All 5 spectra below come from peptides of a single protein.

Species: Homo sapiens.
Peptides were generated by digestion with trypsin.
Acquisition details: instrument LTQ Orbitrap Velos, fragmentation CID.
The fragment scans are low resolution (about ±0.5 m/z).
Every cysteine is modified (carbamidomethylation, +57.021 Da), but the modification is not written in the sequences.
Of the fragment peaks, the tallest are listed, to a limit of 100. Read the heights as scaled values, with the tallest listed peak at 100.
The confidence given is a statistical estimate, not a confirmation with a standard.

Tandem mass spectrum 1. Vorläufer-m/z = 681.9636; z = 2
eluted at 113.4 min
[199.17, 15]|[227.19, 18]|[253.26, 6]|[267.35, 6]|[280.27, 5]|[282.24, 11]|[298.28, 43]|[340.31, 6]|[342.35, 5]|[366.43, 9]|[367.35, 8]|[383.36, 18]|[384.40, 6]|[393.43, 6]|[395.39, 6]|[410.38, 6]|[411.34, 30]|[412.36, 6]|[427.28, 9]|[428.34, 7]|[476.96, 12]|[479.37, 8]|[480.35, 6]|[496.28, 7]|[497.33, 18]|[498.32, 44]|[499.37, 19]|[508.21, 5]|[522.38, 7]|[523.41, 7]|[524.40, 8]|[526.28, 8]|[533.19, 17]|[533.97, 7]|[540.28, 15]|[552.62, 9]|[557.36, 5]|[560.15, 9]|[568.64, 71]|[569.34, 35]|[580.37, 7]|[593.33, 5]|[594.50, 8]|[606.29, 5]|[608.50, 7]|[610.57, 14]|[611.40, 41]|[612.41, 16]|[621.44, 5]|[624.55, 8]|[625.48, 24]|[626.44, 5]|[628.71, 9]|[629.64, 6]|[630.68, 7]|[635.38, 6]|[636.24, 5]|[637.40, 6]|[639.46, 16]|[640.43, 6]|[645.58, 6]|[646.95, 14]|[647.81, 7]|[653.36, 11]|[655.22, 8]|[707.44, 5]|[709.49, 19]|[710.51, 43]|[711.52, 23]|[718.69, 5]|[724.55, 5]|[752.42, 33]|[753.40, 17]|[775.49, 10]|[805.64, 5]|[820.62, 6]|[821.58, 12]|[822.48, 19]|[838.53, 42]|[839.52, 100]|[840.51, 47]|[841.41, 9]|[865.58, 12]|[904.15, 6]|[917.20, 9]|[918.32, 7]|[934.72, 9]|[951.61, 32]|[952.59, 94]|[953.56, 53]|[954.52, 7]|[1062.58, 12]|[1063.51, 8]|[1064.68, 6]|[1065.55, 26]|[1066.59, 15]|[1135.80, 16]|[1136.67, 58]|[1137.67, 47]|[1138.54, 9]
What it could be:
  LIALLEVLSQK(+4)K(+4) - 0.99
Peak identities: 498.32 is y(4) | 611.40 is y(5) | 710.51 is y(6) | 839.52 is y(7) | 952.59 is y(8) | 476.96 is y(8)++ | 1065.55 is y(9) | 1136.67 is y(10) | 569.34 is y(10)++ | 227.19 is b(2) | 298.28 is b(3) | 524.40 is b(5) | 653.36 is b(6) | 752.42 is b(7) | 865.58 is b(8) | 593.33 is y(5)-H2O | 822.48 is y(7)-NH3 | 280.27 is b(3)-H2O | 635.38 is b(6)-H2O | 1062.58 is b(10)-H2O | 199.17 is a(2) | 383.36 is a(4) | 496.28 is a(5) | 411.34 is y(3) or b(4) | 625.48 is y(11)++ or a(6) | 499.37 is y(4) iso1 | 612.41 is y(5) iso1 | 711.52 is y(6) iso1 | 753.40 is b(7) iso1 | 840.51 is y(7) iso1 | 953.56 is y(8) iso1 | 1063.51 is b(10)-H2O iso1 | 1066.59 is y(9) iso1 | 1137.67 is y(10) iso1

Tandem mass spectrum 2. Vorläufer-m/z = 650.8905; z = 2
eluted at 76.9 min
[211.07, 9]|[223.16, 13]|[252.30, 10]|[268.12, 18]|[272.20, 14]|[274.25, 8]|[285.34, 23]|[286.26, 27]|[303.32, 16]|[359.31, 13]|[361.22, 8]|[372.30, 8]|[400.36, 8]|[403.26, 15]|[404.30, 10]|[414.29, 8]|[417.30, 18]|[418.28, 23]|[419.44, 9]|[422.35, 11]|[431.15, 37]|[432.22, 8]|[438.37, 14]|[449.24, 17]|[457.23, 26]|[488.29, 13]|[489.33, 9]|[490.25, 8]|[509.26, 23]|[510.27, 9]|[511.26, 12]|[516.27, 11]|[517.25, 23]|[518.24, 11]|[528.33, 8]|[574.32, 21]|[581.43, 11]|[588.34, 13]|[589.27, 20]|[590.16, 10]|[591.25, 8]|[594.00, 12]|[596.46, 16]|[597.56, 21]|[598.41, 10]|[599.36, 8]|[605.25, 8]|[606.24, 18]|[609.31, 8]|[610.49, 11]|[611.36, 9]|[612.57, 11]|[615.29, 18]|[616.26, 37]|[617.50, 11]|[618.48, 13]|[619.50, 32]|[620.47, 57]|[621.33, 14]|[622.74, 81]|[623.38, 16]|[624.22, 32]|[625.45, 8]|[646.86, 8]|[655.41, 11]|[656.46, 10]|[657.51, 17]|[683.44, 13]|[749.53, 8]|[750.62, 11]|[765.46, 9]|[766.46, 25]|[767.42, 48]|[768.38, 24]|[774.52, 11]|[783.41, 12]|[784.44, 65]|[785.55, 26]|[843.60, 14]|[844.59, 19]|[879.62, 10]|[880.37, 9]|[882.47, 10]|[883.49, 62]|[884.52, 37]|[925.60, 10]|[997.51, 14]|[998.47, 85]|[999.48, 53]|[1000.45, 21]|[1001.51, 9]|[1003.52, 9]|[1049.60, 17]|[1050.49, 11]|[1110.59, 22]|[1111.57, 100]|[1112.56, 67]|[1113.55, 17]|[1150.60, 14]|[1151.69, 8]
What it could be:
  GK(+4)LDVQFSGLTK(+4) - 0.99
Peak identities: 422.35 is y(4) | 509.26 is y(5) | 784.44 is y(7) | 883.49 is y(8) | 998.47 is y(9) | 1111.57 is y(10) | 622.74 is y(11)++ | 303.32 is b(3) | 418.28 is b(4) | 517.25 is b(5) | 1049.60 is b(10) | 1150.60 is b(11) | 767.42 is y(7)-NH3 | 419.44 is b(4) iso1 | 510.27 is y(5) iso1 | 768.38 is y(7)-NH3 iso1 | 785.55 is y(7) iso1 | 884.52 is y(8) iso1 | 999.48 is y(9) iso1 | 1050.49 is b(10) iso1 | 1112.56 is y(10) iso1 | 1151.69 is b(11) iso1

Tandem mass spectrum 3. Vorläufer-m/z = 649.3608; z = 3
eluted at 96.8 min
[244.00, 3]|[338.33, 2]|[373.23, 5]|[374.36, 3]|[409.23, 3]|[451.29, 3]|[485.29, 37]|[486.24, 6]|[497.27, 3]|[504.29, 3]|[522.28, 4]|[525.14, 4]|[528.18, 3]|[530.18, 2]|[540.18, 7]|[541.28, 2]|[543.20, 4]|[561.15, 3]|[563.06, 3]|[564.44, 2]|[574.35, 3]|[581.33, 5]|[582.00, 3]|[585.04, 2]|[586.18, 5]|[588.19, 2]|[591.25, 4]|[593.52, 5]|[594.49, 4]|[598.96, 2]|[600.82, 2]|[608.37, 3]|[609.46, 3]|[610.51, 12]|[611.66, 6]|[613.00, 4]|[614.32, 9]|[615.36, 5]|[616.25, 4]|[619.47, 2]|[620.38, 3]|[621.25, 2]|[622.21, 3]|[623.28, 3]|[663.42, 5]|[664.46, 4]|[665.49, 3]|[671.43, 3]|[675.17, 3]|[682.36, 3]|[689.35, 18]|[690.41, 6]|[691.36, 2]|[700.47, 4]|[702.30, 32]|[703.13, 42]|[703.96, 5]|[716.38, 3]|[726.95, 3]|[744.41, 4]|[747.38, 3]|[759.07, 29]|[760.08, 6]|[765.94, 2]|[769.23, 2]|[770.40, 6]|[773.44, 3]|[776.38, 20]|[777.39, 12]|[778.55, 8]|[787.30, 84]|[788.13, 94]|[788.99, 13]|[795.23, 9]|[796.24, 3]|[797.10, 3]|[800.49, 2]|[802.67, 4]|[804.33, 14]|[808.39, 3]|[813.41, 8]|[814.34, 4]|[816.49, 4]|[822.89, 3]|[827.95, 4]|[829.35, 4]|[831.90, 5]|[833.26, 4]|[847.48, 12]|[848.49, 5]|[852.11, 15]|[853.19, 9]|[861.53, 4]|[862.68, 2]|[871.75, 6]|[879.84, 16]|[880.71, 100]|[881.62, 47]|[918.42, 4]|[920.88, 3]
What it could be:
  DAGEGLLAVQITDPEGK(+4)PK(+4) - 0.99
Peak identities: 663.42 is y(6) | 610.51 is y(11)++ | 702.30 is y(13)++ | 759.07 is y(14)++ | 787.30 is y(15)++ | 852.11 is y(16)++ | 880.71 is y(17)++ | 244.00 is b(3) | 373.23 is b(4) | 543.20 is b(6)

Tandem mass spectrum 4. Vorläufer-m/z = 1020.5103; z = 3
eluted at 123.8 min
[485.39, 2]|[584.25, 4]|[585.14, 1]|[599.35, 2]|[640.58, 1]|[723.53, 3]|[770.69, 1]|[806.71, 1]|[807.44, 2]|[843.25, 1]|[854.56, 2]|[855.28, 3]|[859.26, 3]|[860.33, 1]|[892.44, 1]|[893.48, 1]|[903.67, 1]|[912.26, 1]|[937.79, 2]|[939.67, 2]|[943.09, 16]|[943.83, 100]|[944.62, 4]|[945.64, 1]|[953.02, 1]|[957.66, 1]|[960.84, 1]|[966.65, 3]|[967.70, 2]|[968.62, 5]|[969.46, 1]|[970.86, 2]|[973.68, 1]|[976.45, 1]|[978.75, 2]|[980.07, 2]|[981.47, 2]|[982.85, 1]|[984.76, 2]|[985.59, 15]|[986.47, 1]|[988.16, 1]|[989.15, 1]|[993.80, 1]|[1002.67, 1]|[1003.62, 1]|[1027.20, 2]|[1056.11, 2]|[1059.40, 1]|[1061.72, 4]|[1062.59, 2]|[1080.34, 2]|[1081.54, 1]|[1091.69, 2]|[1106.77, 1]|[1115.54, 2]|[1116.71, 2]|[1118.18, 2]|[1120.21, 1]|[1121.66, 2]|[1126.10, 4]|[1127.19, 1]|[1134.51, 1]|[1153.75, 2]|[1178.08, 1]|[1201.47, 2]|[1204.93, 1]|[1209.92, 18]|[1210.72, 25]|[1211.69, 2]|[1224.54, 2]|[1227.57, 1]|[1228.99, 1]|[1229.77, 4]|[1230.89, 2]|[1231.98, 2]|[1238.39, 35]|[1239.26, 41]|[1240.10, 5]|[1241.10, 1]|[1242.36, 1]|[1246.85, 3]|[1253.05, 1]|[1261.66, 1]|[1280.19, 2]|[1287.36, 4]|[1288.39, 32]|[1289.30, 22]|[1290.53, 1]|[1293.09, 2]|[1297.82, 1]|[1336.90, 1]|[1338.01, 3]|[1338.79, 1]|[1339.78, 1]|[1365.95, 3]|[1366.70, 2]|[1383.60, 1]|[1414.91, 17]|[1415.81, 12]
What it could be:
  CAPGVVGPAEADIDFDIIR(+6)NDNDTFTVK(+4) - 0.99
Peak identities: 723.53 is y(12)++ | 968.62 is y(16)++ | 1061.72 is y(18)++ | 1126.10 is y(19)++ | 1209.92 is y(21)++ | 1238.39 is y(22)++ | 1288.39 is y(23)++ | 859.26 is y(23)+++ | 1338.01 is y(24)++ | 1414.91 is y(26)++ | 943.83 is y(26)+++ | 584.25 is b(6) | 1229.77 is y(22)-H2O++ | 855.28 is b(17)-H2O++ | 585.14 is b(6) iso1

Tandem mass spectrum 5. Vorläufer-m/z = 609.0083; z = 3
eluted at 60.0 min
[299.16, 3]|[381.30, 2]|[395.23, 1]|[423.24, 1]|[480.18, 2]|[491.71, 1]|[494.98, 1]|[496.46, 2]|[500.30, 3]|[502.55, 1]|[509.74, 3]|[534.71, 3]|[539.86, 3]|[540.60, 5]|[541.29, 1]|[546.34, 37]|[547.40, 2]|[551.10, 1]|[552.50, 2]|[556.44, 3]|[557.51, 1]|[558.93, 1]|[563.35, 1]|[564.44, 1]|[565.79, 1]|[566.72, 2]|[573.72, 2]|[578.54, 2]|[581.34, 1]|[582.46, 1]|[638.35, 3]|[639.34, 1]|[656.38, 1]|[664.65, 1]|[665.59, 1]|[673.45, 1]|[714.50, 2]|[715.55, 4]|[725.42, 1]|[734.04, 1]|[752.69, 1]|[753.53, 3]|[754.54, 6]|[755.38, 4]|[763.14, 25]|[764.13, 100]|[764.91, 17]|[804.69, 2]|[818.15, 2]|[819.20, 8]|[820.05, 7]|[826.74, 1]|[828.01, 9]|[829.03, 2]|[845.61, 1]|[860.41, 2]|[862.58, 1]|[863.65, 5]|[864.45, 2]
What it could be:
  VAQPTITDNK(+4)DGTVTVR(+6) - 0.99
Peak identities: 638.35 is y(6) | 753.53 is y(7) | 500.30 is y(9)++ | 715.55 is y(13)++ | 764.13 is y(14)++ | 828.01 is y(15)++ | 863.65 is y(16)++ | 299.16 is b(3) | 546.34 is y(15)-H2O+++ | 639.34 is y(6) iso1

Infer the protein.
Filamin-A (FLNA, P21333).